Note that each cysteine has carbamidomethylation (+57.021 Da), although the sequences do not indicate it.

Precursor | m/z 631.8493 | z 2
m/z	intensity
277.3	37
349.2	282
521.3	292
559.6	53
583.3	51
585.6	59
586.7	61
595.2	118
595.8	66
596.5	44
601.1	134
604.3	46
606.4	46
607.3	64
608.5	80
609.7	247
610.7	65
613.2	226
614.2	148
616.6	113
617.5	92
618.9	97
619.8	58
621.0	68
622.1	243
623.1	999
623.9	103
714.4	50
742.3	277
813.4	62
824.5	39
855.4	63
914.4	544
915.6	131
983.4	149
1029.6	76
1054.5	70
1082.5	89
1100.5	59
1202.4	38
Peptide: R(+6)ADTYELQVR(+6)
Confidence in the match: 0.99
Mods: a heavy SILAC label on R1 and a heavy SILAC label on R10 | Formula: C41[13C]12H87N17O18 | Precursor mass error: +1.8 ppm | Explained intensity: 62% | Cleavages seen: 9 of 9 | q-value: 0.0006 | Protein match: Dolichyl-diphosphooligosaccharide--protein glycosyltransferase subunit MAGT1 (Magt1, Q9CQY5) | Protein positions: 150-159 | Residues the ladder does not order: none
Fragment matches:
b3 349.2
y4 521.3
b5-H2O 595.2
b5 613.2
precursor-H2O++ 623.1
b6 742.3
y6 813.4
b7 855.4
y7 914.4
y7 13C 915.6
b8 983.4
y8 1029.6
a9 1054.5
b9 1082.5
y9 1100.5

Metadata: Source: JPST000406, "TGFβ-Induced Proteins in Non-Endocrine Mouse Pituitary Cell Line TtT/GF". Sampled organism(s): Mus musculus. The enzyme used for digestion was trypsin. The instrument in this experiment was LTQ Orbitrap. Fragment masses are of low resolution, good to about 0.5 m/z.